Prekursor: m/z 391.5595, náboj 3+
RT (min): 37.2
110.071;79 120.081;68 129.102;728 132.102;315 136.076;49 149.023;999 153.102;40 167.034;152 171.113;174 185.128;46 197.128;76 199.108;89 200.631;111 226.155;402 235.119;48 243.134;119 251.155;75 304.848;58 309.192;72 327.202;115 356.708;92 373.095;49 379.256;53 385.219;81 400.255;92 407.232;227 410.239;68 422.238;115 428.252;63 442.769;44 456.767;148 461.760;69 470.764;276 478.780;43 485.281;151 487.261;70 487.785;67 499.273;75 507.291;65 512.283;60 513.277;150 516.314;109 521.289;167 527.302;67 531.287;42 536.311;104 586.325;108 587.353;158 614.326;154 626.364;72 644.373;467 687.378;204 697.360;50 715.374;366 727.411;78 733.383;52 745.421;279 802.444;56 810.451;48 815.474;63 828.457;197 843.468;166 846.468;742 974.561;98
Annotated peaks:
m/z 132.102: y(1) +L
m/z 516.314: y(4) +RVE
m/z 587.353: y(5) +A
m/z 644.373: y(6) +G
m/z 745.421: y(7) +T
m/z 846.468: y(8) +T
m/z 974.561: y(9) +K
m/z 487.785: y(9)^2
m/z 536.311: y(10)^2 +P
m/z 199.108: b(2) +TP
m/z 327.202: b(3) +K
m/z 428.252: b(4) +T
m/z 586.325: b(6) +TG
m/z 407.232: b(8)^2 +AR
m/z 456.767: b(9)^2 +V
m/z 521.289: b(10)^2 +E
m/z 243.134: y(2)-H2O
m/z 626.364: y(6)-H2O
m/z 727.411: y(7)-H2O
m/z 828.457: y(8)-H2O
m/z 478.780: y(9)-H2O^2
m/z 527.302: y(10)-H2O^2
m/z 309.192: b(3)-H2O
m/z 410.239: b(4)-H2O
m/z 512.283: b(10)-H2O^2
m/z 171.113: a(2)
m/z 400.255: a(4)
m/z 226.155: int. PK
m/z 385.219: int. RVE
Top candidate: TPKTTGARVEL 0.99
Modified residues: none
Chemical formula: C50H89N15O17
Theoretical neutral mass: 1171.6561 Da
Mass error: +0.5 ppm
Bonds covered: 10 of 10
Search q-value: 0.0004
Species: Homo sapiens
Neutral mass: 1171.657 Da

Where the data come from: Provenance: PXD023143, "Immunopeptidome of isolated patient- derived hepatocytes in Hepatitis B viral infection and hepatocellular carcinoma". Sample origin: Homo sapiens. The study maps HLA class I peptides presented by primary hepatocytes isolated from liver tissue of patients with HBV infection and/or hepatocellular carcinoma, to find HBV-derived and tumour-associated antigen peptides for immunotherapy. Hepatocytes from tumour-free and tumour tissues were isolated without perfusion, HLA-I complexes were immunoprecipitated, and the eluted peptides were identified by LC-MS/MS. Sample conditions: extract: HLA-I bound peptides (immunoprecipitation). Protease: none. The instrument in this experiment was Orbitrap Fusion Lumos; ions were fragmented by HCD.